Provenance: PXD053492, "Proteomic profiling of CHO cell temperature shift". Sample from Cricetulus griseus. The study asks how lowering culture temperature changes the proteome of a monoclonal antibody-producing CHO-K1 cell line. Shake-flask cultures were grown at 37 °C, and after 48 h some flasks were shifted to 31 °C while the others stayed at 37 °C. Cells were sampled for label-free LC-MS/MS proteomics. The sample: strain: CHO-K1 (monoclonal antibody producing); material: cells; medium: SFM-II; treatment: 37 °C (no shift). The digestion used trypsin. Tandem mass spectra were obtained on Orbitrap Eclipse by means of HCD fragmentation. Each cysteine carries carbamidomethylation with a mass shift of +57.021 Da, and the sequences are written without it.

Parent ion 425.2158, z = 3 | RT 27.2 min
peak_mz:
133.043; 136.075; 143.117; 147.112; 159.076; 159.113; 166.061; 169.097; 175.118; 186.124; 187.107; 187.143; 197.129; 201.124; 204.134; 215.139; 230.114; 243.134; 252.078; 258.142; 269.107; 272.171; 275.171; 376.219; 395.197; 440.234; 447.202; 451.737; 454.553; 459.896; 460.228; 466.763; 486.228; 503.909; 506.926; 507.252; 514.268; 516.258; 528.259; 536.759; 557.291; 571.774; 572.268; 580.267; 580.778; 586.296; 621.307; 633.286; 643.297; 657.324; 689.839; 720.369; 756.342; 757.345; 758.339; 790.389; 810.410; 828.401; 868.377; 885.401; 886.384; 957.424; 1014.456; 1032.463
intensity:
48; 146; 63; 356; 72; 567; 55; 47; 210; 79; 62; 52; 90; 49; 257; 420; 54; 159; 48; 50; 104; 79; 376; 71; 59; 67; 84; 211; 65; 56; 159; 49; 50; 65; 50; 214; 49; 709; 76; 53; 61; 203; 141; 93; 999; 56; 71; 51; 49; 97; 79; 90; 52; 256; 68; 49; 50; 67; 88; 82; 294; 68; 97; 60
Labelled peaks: y10^2+ 580.78; y9^2+ 516.26; a2 215.14; y3 275.17; y1 147.11; y2 204.13; y9-18^2+ 507.25; y8^2+ 451.74; y10-18^2+ 571.77; b2 243.13; y10-17^2+ 572.27; y2-18 186.12; y2-17 187.11; y7^2+ 395.20; y6 633.29; y3-17 258.14
Rank 1: LEELRDQDAGK
Conf.: high, 99%
PTMs: none | Monoisotopic mass: 1272.6310 Da | Precursor error: -4.3 ppm | Intensity explained: 50% | Backbone bonds with an ion: 8 of 10 | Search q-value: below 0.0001 | Protein: Surfeit locus protein 6 (Surf6, A0A9J7GA44) | Species: Cricetulus griseus